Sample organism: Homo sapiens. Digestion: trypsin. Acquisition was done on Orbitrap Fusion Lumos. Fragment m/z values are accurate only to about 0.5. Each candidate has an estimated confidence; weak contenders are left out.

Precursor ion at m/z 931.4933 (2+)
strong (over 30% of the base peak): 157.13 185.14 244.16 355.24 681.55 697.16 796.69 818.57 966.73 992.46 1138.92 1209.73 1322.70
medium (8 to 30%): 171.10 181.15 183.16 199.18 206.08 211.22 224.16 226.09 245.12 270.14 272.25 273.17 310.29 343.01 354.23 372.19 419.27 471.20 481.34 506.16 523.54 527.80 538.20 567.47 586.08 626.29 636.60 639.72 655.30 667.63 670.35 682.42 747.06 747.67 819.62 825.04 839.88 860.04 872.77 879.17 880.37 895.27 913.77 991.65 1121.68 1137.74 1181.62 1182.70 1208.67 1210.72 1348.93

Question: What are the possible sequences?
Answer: SPSPTALAFGDHPIVQPK, high, 99%

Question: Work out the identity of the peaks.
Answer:
372.19	y3
681.55	y6
818.57	y7
1137.74	y10
1208.67	y11
697.16	y13(2+)
747.67	y14(2+)
185.14	b2
272.25	b3
1181.62	b12
354.23	y3-H2O
355.24	y3-NH3
567.47	y5-NH3
157.13	a2
244.16	a3 or y2
682.42	y6+i
819.62	y7+i
1182.70	b12+i

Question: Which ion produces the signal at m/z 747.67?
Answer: m/z 747.67 is assigned as y14(2+), that is, the last 14 residues (TALAFGDHPIVQPK), charge 2+.

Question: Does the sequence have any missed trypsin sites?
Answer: Missed cleavages: none.

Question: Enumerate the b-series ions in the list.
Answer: b2, b3 and b12.

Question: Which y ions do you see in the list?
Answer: y3, y6, y7, y10, y11, y13 and y14.